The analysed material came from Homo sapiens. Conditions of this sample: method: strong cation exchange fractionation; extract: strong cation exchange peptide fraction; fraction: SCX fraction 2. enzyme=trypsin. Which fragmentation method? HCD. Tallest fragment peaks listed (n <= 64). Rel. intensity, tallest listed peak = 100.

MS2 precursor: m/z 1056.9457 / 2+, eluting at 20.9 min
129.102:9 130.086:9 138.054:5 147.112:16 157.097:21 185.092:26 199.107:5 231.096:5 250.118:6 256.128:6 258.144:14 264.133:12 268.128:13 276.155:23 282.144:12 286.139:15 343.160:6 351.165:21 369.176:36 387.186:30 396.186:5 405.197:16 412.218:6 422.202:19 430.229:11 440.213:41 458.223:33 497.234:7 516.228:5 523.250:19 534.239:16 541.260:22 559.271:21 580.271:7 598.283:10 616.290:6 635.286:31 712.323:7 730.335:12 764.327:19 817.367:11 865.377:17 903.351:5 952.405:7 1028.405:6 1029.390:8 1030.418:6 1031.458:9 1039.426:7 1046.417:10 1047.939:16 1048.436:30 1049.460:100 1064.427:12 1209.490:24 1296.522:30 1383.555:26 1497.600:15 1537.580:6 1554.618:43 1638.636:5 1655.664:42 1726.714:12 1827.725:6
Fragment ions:
m/z 1049.460: y9
m/z 1554.618: y14
m/z 1655.664: y15
m/z 440.213: b5-H2O
m/z 369.176: b4-H2O
m/z 458.223: b5
m/z 635.286: y5
m/z 387.186: b4
m/z 1048.436: prec-NH3++
m/z 1296.522: y11
m/z 1383.555: y12
m/z 185.092: b2
m/z 1209.490: y10
m/z 276.155: y2
m/z 541.260: b6-H2O
m/z 157.097: a2
m/z 559.271: b6
m/z 764.327: y6
m/z 865.377: y7
m/z 147.112: y1
m/z 405.197: y3
m/z 534.239: y4
m/z 1047.939: prec-H2O++
m/z 1497.600: y13
m/z 286.139: b3
m/z 258.144: a3
m/z 268.128: b3-H2O
m/z 730.335: b8
m/z 1726.714: y16
m/z 1064.427: b11
m/z 817.367: b9
m/z 430.229: a5
m/z 598.283: b7-H2O
m/z 1046.417: b11-H2O
m/z 129.102: y1-H2O
m/z 1031.458: y9-H2O
m/z 130.086: y1-NH3
m/z 712.323: b8-H2O
m/z 952.405: y8
m/z 1537.580: y14-NH3
m/z 616.290: b7
m/z 1638.636: y15-NH3
m/z 199.107: internal PT
m/z 231.096: internal TE
m/z 516.228: y4-H2O
Possible sequences:
* SPTTATGNSSC[+57.0215]PSTETEEEK	very high
Elemental formula: C82H133N23O40S | Theoretical neutral mass: 2111.8801 Da | Explained intensity: 84% | Source protein: Zinc finger protein 385D (ZNF385D, Q9H6B1) | Protein positions: 180-199 | Observed mass: 2111.877 Da